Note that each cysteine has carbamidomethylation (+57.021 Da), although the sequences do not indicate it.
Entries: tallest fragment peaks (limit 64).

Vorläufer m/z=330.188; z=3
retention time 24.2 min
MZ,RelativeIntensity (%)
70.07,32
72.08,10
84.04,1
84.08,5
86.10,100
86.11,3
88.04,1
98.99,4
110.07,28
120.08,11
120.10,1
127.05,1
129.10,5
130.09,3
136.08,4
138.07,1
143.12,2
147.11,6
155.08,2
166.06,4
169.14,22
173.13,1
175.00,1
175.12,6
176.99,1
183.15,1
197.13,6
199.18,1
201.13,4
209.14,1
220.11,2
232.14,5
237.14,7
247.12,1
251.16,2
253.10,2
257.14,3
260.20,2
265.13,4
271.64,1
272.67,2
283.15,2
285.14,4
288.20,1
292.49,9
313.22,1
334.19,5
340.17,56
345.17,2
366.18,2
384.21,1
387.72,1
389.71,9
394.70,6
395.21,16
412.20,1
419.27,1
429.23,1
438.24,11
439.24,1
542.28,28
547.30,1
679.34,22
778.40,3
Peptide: LPVHFYGR
P(correct): 99%
Intensity explained: 81%; Residues whose order the peaks leave open: none
Ions assigned: 175.12 -> y(1); 232.14 -> y(2); 395.21 -> y(3); 542.28 -> y(4); 271.64 -> y(4)++; 679.34 -> y(5); 340.17 -> y(5)++; 389.71 -> y(6)++; 438.24 -> y(7)++; 292.49 -> y(7)+++; 183.15 -> a(2); 169.14 -> internal-PV-CO; 197.13 -> internal-PV; 209.14 -> internal-VH-CO; 237.14 -> internal-VH; 285.14 -> internal-HF; 334.19 -> internal-PVH; 384.21 -> internal-VHF; 70.07 -> immonium P; 72.08 -> immonium V; 86.10 -> immonium L/I; 110.07 -> immonium H; 120.08 -> immonium F; 136.08 -> immonium Y

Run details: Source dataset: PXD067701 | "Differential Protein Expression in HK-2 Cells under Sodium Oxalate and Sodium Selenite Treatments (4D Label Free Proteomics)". Species: Homo sapiens. The sample: strain: HK-2; material: cells. Proteolytic enzyme: trypsin. Instrument: Q Exactive; fragmentation: HCD.